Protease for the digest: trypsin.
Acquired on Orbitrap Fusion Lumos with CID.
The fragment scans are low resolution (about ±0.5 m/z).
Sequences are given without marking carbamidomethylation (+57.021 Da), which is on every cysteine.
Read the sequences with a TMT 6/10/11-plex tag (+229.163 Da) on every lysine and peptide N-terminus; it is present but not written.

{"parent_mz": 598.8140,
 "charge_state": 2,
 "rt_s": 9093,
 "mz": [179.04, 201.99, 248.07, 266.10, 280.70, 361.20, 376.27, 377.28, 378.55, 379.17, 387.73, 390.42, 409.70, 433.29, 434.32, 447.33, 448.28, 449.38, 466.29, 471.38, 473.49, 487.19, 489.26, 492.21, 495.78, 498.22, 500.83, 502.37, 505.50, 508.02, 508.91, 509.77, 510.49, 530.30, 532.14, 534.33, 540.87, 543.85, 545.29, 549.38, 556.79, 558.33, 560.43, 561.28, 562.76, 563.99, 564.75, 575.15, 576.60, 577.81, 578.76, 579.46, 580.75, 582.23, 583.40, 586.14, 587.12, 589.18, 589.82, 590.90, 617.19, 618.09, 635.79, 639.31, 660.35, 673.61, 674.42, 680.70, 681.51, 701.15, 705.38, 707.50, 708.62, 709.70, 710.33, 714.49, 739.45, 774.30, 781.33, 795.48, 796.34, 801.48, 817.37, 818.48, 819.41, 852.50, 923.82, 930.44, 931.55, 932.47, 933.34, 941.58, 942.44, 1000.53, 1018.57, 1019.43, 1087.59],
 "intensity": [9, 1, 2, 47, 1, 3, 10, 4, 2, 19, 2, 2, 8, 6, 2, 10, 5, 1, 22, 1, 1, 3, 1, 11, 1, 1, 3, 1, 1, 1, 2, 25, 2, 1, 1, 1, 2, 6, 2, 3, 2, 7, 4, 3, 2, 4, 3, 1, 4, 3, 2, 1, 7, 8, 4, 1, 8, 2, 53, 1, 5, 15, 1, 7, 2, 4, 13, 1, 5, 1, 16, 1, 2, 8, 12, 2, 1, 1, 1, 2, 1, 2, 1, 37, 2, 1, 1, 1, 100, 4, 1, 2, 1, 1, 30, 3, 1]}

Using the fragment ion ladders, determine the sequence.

The 2+ precursor ion, m/z 598.8140, has neutral mass 1195.613 Da.

From a start of water plus a proton (19.018), the y ions read from the C-terminal end:
y1 179.04: +160.02 = C(+57.02)
y2 266.10: +87.06 = S
y3 379.17: +113.07 = L/I
y4 492.21: +113.04 = L/I
y5 639.31: +147.10 = F
y6 710.33: +71.02 = A
Taking the last y ion from MH+ leaves 486.29 = a gap (could be A + W, or C(+57.02) + P, or E + Q, or R + T, after taking off the terminal +229.16, in either order)

b ions: N-terminus first, starting mass one proton (1.007):
b(n) 487.19: +486.18 = a gap (could be A + W, or C(+57.02) + P, or E + Q, or R + T, after taking off the terminal +229.16, in either order)
b(n) 558.33: +71.14 = A
b(n) 705.38: +147.05 = F
b(n) 818.48: +113.10 = L/I
b(n) 931.55: +113.07 = L/I
b(n) 1018.57: +87.02 = S
From the last b ion up to MH+ less water: 160.04 = C(+57.02)

Partial sequence: {486.18}AFLLSC. Leu and Ile weigh the same, so both are written L.

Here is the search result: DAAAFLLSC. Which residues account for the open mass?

Gap 486.18 -> (+229.16)-DAA (486.264)
The peptide's calculated mass is 1195.611 Da.

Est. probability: 0.99
Annotation:
y1: 179.04
y2: 266.10
y3-H2O: 361.20
y3: 379.17
b3: 487.19
y4: 492.21
b4: 558.33
parent-H2O++: 589.82
y5: 639.31
b5: 705.38
y6: 710.33
b6: 818.48
b6 M+1: 819.41
b7: 931.55
b7 M+1: 932.47
b8: 1018.57
b8 M+1: 1019.43